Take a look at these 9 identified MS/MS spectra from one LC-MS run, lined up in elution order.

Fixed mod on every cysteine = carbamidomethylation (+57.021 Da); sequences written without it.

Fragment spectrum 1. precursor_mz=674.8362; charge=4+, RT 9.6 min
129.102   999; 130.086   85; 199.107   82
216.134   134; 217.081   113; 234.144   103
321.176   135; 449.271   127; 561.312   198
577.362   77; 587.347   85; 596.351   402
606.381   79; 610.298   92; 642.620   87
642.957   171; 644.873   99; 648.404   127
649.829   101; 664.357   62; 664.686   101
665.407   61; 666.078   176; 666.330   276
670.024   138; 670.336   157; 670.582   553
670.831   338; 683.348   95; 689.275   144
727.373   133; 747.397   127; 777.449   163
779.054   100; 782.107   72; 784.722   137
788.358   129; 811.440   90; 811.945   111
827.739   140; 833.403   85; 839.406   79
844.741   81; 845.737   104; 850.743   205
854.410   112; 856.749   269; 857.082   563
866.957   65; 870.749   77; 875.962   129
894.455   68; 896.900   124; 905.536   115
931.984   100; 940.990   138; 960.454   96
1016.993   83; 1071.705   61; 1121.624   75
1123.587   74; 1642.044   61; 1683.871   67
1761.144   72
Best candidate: KSEGDGDKEEKKEDSEKEAKKSSK, 99%
Mods: none
Chemical formula: C109H186N32O47
Mass error: +0.3 ppm
Protein match: Serrate RNA effector molecule homolog (SRRT, Q9BXP5)
Location: 327-350
Explained peaks:
129.102   999 y1-18; 130.086   85 y1-17; 199.107   82 b2-17
216.134   134 b2; 217.081   113 internal SE; 234.144   103 y2
321.176   135 y3; 449.271   127 y4; 561.312   198 y10^2+
577.362   77 y5; 587.347   85 unknown; 596.351   402 unknown
606.381   79 unknown; 610.298   92 unknown; 642.620   87 unknown
642.957   171 unknown; 644.873   99 unknown; 648.404   127 y6
649.829   101 unknown; 664.357   62 unknown; 664.686   101 unknown
665.407   61 unknown; 666.078   176 unknown; 666.330   276 b12^2+
670.024   138 y17^3+; 670.336   157 precursor-18^4+; 670.582   553 precursor-17^4+
670.831   338 precursor-17^4+ iso1; 683.348   95 y12^2+; 689.275   144 b7
727.373   133 y19^3+; 747.397   127 y13^2+; 777.449   163 y7
779.054   100 unknown; 782.107   72 unknown; 784.722   137 y21^3+
788.358   129 b14^2+; 811.440   90 y14^2+; 811.945   111 y14^2+ iso1
827.739   140 y22^3+; 833.403   85 unknown; 839.406   79 unknown
844.741   81 unknown; 845.737   104 unknown; 850.743   205 b23^3+
854.410   112 unknown; 856.749   269 y23^3+; 857.082   563 y23^3+ iso1
866.957   65 y15-18^2+; 870.749   77 unknown; 875.962   129 y15^2+
894.455   68 unknown; 896.900   124 unknown; 905.536   115 y8
931.984   100 y16-17^2+; 940.990   138 unknown; 960.454   96 b17^2+
1016.993   83 unknown; 1071.705   61 unknown; 1121.624   75 y10
1123.587   74 unknown; 1642.044   61 unknown; 1683.871   67 unknown
1761.144   72 unknown

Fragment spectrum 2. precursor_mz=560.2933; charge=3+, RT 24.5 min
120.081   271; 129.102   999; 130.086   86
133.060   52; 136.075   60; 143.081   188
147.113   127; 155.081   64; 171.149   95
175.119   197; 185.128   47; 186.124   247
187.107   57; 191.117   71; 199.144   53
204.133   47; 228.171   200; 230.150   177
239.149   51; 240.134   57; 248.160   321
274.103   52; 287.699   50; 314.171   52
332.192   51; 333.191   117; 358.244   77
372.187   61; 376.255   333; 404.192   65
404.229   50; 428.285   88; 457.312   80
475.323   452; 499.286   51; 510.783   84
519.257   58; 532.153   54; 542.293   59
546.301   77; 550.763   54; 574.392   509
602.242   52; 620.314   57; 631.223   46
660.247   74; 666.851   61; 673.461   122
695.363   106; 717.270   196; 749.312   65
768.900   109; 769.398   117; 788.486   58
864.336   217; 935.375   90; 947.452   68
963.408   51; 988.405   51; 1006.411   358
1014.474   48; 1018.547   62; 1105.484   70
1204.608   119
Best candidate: AAFGKADDDDVVVKTK, 99%
Mods: none
Chemical formula: C73H119N19O26
Mass error: +0.4 ppm
Protein match: Talin-2 (TLN2, Q9Y4G6)
Location: 2478-2493
Explained peaks:
120.081   271 Imm-F; 129.102   999 y1-18; 130.086   86 y1-17
133.060   52 unknown; 136.075   60 unknown; 143.081   188 b2
147.113   127 y1; 155.081   64 unknown; 171.149   95 internal VV-28
175.119   197 unknown; 185.128   47 unknown; 186.124   247 internal GK
187.107   57 unknown; 191.117   71 unknown; 199.144   53 internal VV
204.133   47 unknown; 228.171   200 internal VK; 230.150   177 y2-18
239.149   51 unknown; 240.134   57 unknown; 248.160   321 y2
274.103   52 unknown; 287.699   50 y5^2+; 314.171   52 internal DVV
332.192   51 unknown; 333.191   117 internal FGK; 358.244   77 y3-18
372.187   61 internal GKAD; 376.255   333 y3; 404.192   65 unknown
404.229   50 internal AFGK; 428.285   88 internal VVKT; 457.312   80 y4-18
475.323   452 y4; 499.286   51 unknown; 510.783   84 unknown
519.257   58 unknown; 532.153   54 unknown; 542.293   59 unknown
546.301   77 b6; 550.763   54 unknown; 574.392   509 y5
602.242   52 unknown; 620.314   57 unknown; 631.223   46 unknown
660.247   74 unknown; 666.851   61 y12^2+; 673.461   122 y6
695.363   106 y13^2+; 717.270   196 unknown; 749.312   65 unknown
768.900   109 y14^2+; 769.398   117 y14^2+ iso1; 788.486   58 y7
864.336   217 unknown; 935.375   90 unknown; 947.452   68 unknown
963.408   51 unknown; 988.405   51 b10-18; 1006.411   358 b10
1014.474   48 unknown; 1018.547   62 y9; 1105.484   70 b11
1204.608   119 y11

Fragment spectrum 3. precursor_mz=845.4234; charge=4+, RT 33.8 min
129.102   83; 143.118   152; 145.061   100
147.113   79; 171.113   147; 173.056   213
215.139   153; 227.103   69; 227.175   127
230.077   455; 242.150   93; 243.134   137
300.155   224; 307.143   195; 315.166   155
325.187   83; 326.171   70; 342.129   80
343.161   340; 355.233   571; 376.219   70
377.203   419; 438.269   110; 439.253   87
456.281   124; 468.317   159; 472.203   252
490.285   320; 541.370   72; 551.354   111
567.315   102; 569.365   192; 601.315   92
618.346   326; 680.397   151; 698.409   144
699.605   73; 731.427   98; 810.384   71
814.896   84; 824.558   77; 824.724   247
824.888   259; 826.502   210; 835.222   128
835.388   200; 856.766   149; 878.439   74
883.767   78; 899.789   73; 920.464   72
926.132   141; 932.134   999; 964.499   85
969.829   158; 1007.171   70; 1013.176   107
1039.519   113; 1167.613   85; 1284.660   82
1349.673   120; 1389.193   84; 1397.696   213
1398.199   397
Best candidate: (carb)-EGLELPEDEEEKKKQEEKKTKFENLCK, 90%
Mods: carbamylation on the N-terminus
Chemical formula: C144H236N38O53S
Mass error: -0.5 ppm
Explained peaks:
129.102   83 y1-18; 143.118   152 unknown; 145.061   100 a1
147.113   79 y1; 171.113   147 unknown; 173.056   213 b1
215.139   153 unknown; 227.103   69 unknown; 227.175   127 unknown
230.077   455 b2; 242.150   93 unknown; 243.134   137 unknown
300.155   224 internal GLE; 307.143   195 y2; 315.166   155 a3
325.187   83 unknown; 326.171   70 unknown; 342.129   80 internal PED
343.161   340 b3; 355.233   571 unknown; 376.219   70 unknown
377.203   419 unknown; 438.269   110 unknown; 439.253   87 unknown
456.281   124 unknown; 468.317   159 unknown; 472.203   252 b4
490.285   320 unknown; 541.370   72 unknown; 551.354   111 unknown
567.315   102 unknown; 569.365   192 unknown; 601.315   92 unknown
618.346   326 unknown; 680.397   151 unknown; 698.409   144 unknown
699.605   73 unknown; 731.427   98 unknown; 810.384   71 y6
814.896   84 unknown; 824.558   77 unknown; 824.724   247 unknown
824.888   259 unknown; 826.502   210 unknown; 835.222   128 unknown
835.388   200 unknown; 856.766   149 y20^3+; 878.439   74 unknown
883.767   78 unknown; 899.789   73 y21^3+; 920.464   72 y7-18
926.132   141 unknown; 932.134   999 y22^3+; 964.499   85 unknown
969.829   158 y23^3+; 1007.171   70 unknown; 1013.176   107 unknown
1039.519   113 y8; 1167.613   85 y9; 1284.660   82 y20^2+
1349.673   120 b22-18^2+; 1389.193   84 y22-17^2+; 1397.696   213 y22^2+
1398.199   397 y22^2+ iso1

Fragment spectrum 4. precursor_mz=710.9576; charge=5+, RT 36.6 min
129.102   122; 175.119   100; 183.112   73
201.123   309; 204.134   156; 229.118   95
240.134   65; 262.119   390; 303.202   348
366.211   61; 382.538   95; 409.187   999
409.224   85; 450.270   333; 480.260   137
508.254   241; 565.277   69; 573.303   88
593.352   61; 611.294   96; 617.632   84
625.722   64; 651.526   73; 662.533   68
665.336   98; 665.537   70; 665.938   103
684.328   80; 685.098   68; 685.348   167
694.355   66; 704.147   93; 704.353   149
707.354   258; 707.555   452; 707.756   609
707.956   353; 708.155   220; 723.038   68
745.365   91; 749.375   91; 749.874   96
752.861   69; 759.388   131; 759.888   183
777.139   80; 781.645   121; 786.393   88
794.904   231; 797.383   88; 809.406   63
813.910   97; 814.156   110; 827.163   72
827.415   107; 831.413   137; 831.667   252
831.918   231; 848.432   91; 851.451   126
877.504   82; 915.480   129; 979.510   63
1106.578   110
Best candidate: EVAEKQEATRQDHAQQLATAAEEREASLRER, 90%
Mods: none
Chemical formula: C144H240N50O55
Mass error: -0.1 ppm
Protein match: Nuclear mitotic apparatus protein 1 (NUMA1, Q14980)
Location: 569-599
Explained peaks:
129.102   122 unknown; 175.119   100 y1; 183.112   73 unknown
201.123   309 a2; 204.134   156 unknown; 229.118   95 b2
240.134   65 unknown; 262.119   390 unknown; 303.202   348 unknown
366.211   61 y6^2+; 382.538   95 y9^3+; 409.187   999 unknown
409.224   85 unknown; 450.270   333 unknown; 480.260   137 unknown
508.254   241 unknown; 565.277   69 unknown; 573.303   88 y9^2+
593.352   61 unknown; 611.294   96 unknown; 617.632   84 unknown
625.722   64 unknown; 651.526   73 unknown; 662.533   68 unknown
665.336   98 y29^5+; 665.537   70 y29^5+ iso1; 665.938   103 unknown
684.328   80 b12-18^2+; 685.098   68 unknown; 685.348   167 b6
694.355   66 unknown; 704.147   93 unknown; 704.353   149 unknown
707.354   258 precursor-18^5+; 707.555   452 precursor-17^5+; 707.756   609 precursor-17^5+ iso1
707.956   353 precursor-17^5+ iso2; 708.155   220 precursor-17^5+ iso3; 723.038   68 unknown
745.365   91 unknown; 749.375   91 unknown; 749.874   96 unknown
752.861   69 b13-18^2+; 759.388   131 y13^2+; 759.888   183 y13^2+ iso1
777.139   80 unknown; 781.645   121 unknown; 786.393   88 y14-17^2+
794.904   231 y14^2+; 797.383   88 b14^2+; 809.406   63 unknown
813.910   97 unknown; 814.156   110 unknown; 827.163   72 unknown
827.415   107 unknown; 831.413   137 unknown; 831.667   252 unknown
831.918   231 unknown; 848.432   91 unknown; 851.451   126 y15^2+
877.504   82 unknown; 915.480   129 y16^2+; 979.510   63 y17^2+
1106.578   110 unknown

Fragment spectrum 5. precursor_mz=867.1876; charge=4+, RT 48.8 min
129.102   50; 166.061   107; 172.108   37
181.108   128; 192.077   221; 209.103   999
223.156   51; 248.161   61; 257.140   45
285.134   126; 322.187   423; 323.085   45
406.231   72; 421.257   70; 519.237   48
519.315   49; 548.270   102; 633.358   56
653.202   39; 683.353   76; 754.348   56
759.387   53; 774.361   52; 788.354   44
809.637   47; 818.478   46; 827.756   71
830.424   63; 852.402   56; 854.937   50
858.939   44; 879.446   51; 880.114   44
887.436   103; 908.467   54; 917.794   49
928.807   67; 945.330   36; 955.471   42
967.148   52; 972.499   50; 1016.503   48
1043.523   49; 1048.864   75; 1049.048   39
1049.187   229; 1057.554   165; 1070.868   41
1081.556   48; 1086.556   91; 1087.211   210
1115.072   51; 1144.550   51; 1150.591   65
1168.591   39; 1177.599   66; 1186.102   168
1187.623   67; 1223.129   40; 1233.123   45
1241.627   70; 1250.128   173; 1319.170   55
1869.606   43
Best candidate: AHIVFDFHQAADGIQEQQRQEQAGKNLGTTK, 99%
Mods: none
Chemical formula: C149H233N47O49
Mass error: +0.8 ppm
Protein match: Adenylosuccinate synthetase isozyme 2 (ADSS2, P30520)
Location: 133-163
Explained peaks:
129.102   50 y1-18; 166.061   107 unknown; 172.108   37 unknown
181.108   128 a2; 192.077   221 unknown; 209.103   999 b2
223.156   51 unknown; 248.161   61 y2; 257.140   45 internal FH-28
285.134   126 internal FH; 322.187   423 b3; 323.085   45 unknown
406.231   72 y4; 421.257   70 b4; 519.237   48 unknown
519.315   49 y5; 548.270   102 b9^2+; 633.358   56 y6
653.202   39 unknown; 683.353   76 b6; 754.348   56 unknown
759.387   53 unknown; 774.361   52 unknown; 788.354   44 unknown
809.637   47 unknown; 818.478   46 y8; 827.756   71 unknown
830.424   63 b7; 852.402   56 unknown; 854.937   50 unknown
858.939   44 unknown; 879.446   51 y24^3+; 880.114   44 unknown
887.436   103 unknown; 908.467   54 y16^2+; 917.794   49 unknown
928.807   67 unknown; 945.330   36 unknown; 955.471   42 unknown
967.148   52 unknown; 972.499   50 y17^2+; 1016.503   48 unknown
1043.523   49 unknown; 1048.864   75 y28^3+; 1049.048   39 y19-17^2+
1049.187   229 unknown; 1057.554   165 y19^2+; 1070.868   41 unknown
1081.556   48 unknown; 1086.556   91 y29^3+; 1087.211   210 unknown
1115.072   51 y20^2+; 1144.550   51 unknown; 1150.591   65 y21^2+
1168.591   39 unknown; 1177.599   66 y22-17^2+; 1186.102   168 y22^2+
1187.623   67 unknown; 1223.129   40 unknown; 1233.123   45 unknown
1241.627   70 y23-17^2+; 1250.128   173 y23^2+; 1319.170   55 unknown
1869.606   43 unknown

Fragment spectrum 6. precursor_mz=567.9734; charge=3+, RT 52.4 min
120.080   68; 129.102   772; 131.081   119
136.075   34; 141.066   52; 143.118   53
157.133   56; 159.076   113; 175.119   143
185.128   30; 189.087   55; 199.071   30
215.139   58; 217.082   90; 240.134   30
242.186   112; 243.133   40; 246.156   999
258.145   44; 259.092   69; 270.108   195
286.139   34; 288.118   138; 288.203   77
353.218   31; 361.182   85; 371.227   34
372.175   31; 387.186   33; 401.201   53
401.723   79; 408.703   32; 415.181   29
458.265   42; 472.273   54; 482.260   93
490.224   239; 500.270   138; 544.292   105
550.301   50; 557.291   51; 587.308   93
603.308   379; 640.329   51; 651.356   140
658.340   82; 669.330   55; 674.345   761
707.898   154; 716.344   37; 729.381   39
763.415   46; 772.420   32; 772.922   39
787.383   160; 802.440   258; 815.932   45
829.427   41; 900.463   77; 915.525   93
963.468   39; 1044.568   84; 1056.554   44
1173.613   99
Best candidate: ASELKEEIKALEDAR, 99%
Mods: none
Chemical formula: C72H124N20O27
Mass error: +2.3 ppm
Protein match: Condensin complex subunit 3 (NCAPG, Q9BPX3)
Location: 518-532
Explained peaks:
120.080   68 unknown; 129.102   772 unknown; 131.081   119 a2
136.075   34 unknown; 141.066   52 b2-18; 143.118   53 unknown
157.133   56 internal AL-28; 159.076   113 b2; 175.119   143 y1
185.128   30 internal AL; 189.087   55 internal SE-28; 199.071   30 internal SE-18
215.139   58 internal EL-28; 217.082   90 internal SE; 240.134   30 internal KE-18
242.186   112 internal LK; 243.133   40 internal EL; 246.156   999 y2
258.145   44 internal KE; 259.092   69 internal EE; 270.108   195 b3-18
286.139   34 unknown; 288.118   138 b3; 288.203   77 unknown
353.218   31 internal ELK-18; 361.182   85 y3; 371.227   34 internal ELK
372.175   31 internal EEI; 387.186   33 internal KEE; 401.201   53 b4
401.723   79 y7^2+; 408.703   32 unknown; 415.181   29 unknown
458.265   42 y8^2+; 472.273   54 unknown; 482.260   93 unknown
490.224   239 y4; 500.270   138 internal ELKE; 544.292   105 y14^3+
550.301   50 b10^2+; 557.291   51 unknown; 587.308   93 y10^2+
603.308   379 y5; 640.329   51 b6-18; 651.356   140 y11^2+
658.340   82 b6; 669.330   55 unknown; 674.345   761 y6
707.898   154 y12^2+; 716.344   37 unknown; 729.381   39 unknown
763.415   46 y13-18^2+; 772.420   32 y13^2+; 772.922   39 y13^2+ iso1
787.383   160 b7; 802.440   258 y7; 815.932   45 y14^2+
829.427   41 unknown; 900.463   77 b8; 915.525   93 y8
963.468   39 unknown; 1044.568   84 y9; 1056.554   44 unknown
1173.613   99 y10

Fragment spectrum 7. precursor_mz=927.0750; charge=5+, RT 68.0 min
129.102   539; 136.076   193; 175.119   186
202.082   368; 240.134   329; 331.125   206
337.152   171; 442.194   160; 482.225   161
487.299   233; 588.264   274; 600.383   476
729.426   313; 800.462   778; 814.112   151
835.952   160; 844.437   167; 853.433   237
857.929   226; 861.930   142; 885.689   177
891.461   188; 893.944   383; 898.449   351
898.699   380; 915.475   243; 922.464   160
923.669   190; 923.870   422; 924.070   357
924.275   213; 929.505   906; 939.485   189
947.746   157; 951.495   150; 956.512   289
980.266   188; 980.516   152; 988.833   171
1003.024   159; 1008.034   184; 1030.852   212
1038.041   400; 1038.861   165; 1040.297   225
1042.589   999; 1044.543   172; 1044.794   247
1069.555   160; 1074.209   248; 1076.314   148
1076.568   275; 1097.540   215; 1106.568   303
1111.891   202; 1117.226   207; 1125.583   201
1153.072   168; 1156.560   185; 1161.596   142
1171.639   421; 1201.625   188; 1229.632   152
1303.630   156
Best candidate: SNEKEQLQGLNDRFAGYIEKVHYLEQQNKEIEAEIQALR, 90%
Mods: none
Chemical formula: C202H320N58O67
Mass error: -0.6 ppm
Protein match: Neurofilament medium polypeptide (NEFM, P07197)
Location: 99-137
Explained peaks:
129.102   539 unknown; 136.076   193 Imm-Y; 175.119   186 y1
202.082   368 b2; 240.134   329 unknown; 331.125   206 b3
337.152   171 unknown; 442.194   160 b4-17; 482.225   161 unknown
487.299   233 y4; 588.264   274 b5; 600.383   476 y5
729.426   313 y6; 800.462   778 y7; 814.112   151 unknown
835.952   160 unknown; 844.437   167 unknown; 853.433   237 unknown
857.929   226 unknown; 861.930   142 unknown; 885.689   177 unknown
891.461   188 y15-17^2+; 893.944   383 unknown; 898.449   351 unknown
898.699   380 unknown; 915.475   243 unknown; 922.464   160 unknown
923.669   190 precursor-17^5+; 923.870   422 precursor-17^5+ iso1; 924.070   357 precursor-17^5+ iso2
924.275   213 precursor-17^5+ iso3; 929.505   906 y8; 939.485   189 unknown
947.746   157 unknown; 951.495   150 unknown; 956.512   289 y16^2+
980.266   188 unknown; 980.516   152 unknown; 988.833   171 unknown
1003.024   159 unknown; 1008.034   184 unknown; 1030.852   212 b26^3+
1038.041   400 y17^2+; 1038.861   165 unknown; 1040.297   225 unknown
1042.589   999 y9; 1044.543   172 unknown; 1044.794   247 unknown
1069.555   160 unknown; 1074.209   248 unknown; 1076.314   148 unknown
1076.568   275 unknown; 1097.540   215 unknown; 1106.568   303 y18^2+
1111.891   202 unknown; 1117.226   207 unknown; 1125.583   201 unknown
1153.072   168 unknown; 1156.560   185 unknown; 1161.596   142 unknown
1171.639   421 y10; 1201.625   188 unknown; 1229.632   152 unknown
1303.630   156 unknown

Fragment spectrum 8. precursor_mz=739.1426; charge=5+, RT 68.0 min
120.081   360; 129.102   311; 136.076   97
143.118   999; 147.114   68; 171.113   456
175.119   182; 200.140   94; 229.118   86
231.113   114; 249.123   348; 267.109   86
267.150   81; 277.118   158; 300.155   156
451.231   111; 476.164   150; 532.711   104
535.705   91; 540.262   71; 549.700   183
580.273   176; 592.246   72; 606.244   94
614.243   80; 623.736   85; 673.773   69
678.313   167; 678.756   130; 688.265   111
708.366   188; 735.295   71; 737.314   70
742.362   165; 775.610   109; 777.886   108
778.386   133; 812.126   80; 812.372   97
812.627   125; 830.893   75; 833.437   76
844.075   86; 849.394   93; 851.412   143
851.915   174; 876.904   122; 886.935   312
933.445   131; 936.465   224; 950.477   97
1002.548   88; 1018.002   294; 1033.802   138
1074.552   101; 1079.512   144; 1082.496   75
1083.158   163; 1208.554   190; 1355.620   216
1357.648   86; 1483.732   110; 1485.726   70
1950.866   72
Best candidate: AVEFFGDEHMDEHLYVAFAKFEENQKEFER, 99%
Mods: none
Chemical formula: C168H235N41O52S
Mass error: +1.1 ppm
Protein match: Crooked neck-like protein 1 (CRNKL1, Q9BZJ0)
Location: 402-431
Explained peaks:
120.081   360 Imm-F; 129.102   311 unknown; 136.076   97 Imm-Y
143.118   999 a2; 147.114   68 unknown; 171.113   456 b2
175.119   182 y1; 200.140   94 internal AK; 229.118   86 internal VE
231.113   114 unknown; 249.123   348 internal EF-28; 267.109   86 internal EH
267.150   81 unknown; 277.118   158 internal EF; 300.155   156 b3
451.231   111 y3; 476.164   150 unknown; 532.711   104 unknown
535.705   91 unknown; 540.262   71 y8^2+; 549.700   183 unknown
580.273   176 y4; 592.246   72 unknown; 606.244   94 unknown
614.243   80 unknown; 623.736   85 unknown; 673.773   69 unknown
678.313   167 y10^2+; 678.756   130 unknown; 688.265   111 unknown
708.366   188 y5; 735.295   71 unknown; 737.314   70 unknown
742.362   165 y11^2+; 775.610   109 unknown; 777.886   108 y12^2+
778.386   133 y12^2+ iso1; 812.126   80 unknown; 812.372   97 unknown
812.627   125 unknown; 830.893   75 unknown; 833.437   76 unknown
844.075   86 unknown; 849.394   93 unknown; 851.412   143 y13^2+
851.915   174 y13^2+ iso1; 876.904   122 unknown; 886.935   312 y14^2+
933.445   131 y7-17; 936.465   224 y15^2+; 950.477   97 y7
1002.548   88 unknown; 1018.002   294 y16^2+; 1033.802   138 unknown
1074.552   101 y17^2+; 1079.512   144 y8; 1082.496   75 y26^3+
1083.158   163 unknown; 1208.554   190 y9; 1355.620   216 y10
1357.648   86 unknown; 1483.732   110 y11; 1485.726   70 unknown
1950.866   72 unknown

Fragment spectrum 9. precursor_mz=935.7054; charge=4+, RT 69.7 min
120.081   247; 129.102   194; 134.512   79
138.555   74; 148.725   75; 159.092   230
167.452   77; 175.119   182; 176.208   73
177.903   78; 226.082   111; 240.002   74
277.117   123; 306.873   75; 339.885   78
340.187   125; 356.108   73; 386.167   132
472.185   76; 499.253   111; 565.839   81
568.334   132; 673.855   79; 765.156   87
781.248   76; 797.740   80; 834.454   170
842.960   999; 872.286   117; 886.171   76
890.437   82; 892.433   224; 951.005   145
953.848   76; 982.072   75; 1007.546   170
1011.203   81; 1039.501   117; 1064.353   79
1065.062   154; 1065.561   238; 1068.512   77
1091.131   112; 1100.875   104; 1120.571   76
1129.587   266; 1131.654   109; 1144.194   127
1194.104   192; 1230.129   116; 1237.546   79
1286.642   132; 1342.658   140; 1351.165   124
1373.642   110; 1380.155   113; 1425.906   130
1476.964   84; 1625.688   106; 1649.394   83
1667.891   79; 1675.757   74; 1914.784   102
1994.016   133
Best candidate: KASAFNSWFENAEEDLTDPVRCNSLEEIKALR, 90%
Mods: only the fixed ones
Chemical formula: C162H251N45O55S
Mass error: -0.6 ppm
Protein match: Spectrin alpha chain, non-erythrocytic 1 (SPTAN1, Q13813)
Location: 2099-2130
Explained peaks:
120.081   247 Imm-F; 129.102   194 unknown; 134.512   79 unknown
138.555   74 unknown; 148.725   75 unknown; 159.092   230 Imm-W
167.452   77 unknown; 175.119   182 y1; 176.208   73 unknown
177.903   78 unknown; 226.082   111 unknown; 240.002   74 unknown
277.117   123 internal FE; 306.873   75 unknown; 339.885   78 unknown
340.187   125 unknown; 356.108   73 unknown; 386.167   132 unknown
472.185   76 unknown; 499.253   111 unknown; 565.839   81 unknown
568.334   132 unknown; 673.855   79 unknown; 765.156   87 unknown
781.248   76 unknown; 797.740   80 unknown; 834.454   170 y14-17^2+
842.960   999 y14^2+; 872.286   117 unknown; 886.171   76 unknown
890.437   82 unknown; 892.433   224 b8; 951.005   145 y16^2+
953.848   76 unknown; 982.072   75 unknown; 1007.546   170 y17^2+
1011.203   81 unknown; 1039.501   117 b9; 1064.353   79 unknown
1065.062   154 y18^2+; 1065.561   238 y18^2+ iso1; 1068.512   77 unknown
1091.131   112 unknown; 1100.875   104 unknown; 1120.571   76 y19-18^2+
1129.587   266 y19^2+; 1131.654   109 unknown; 1144.194   127 unknown
1194.104   192 y20^2+; 1230.129   116 unknown; 1237.546   79 unknown
1286.642   132 y22^2+; 1342.658   140 y23-17^2+; 1351.165   124 y23^2+
1373.642   110 unknown; 1380.155   113 unknown; 1425.906   130 unknown
1476.964   84 unknown; 1625.688   106 unknown; 1649.394   83 unknown
1667.891   79 y14-17; 1675.757   74 unknown; 1914.784   102 unknown
1994.016   133 unknown

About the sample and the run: Biological source: Homo sapiens. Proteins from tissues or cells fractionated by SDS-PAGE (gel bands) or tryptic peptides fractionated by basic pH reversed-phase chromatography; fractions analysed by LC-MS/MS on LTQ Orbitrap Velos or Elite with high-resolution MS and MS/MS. Sample details: clinical group: histologically normal; time: fetal; material: ovary; extract: basic reversed-phase peptide fractionation; method: basic reversed-phase fractionation, LTQ Orbitrap Elite; fraction: 19. For digestion, trypsin was used. The spectra were recorded with HCD fragmentation.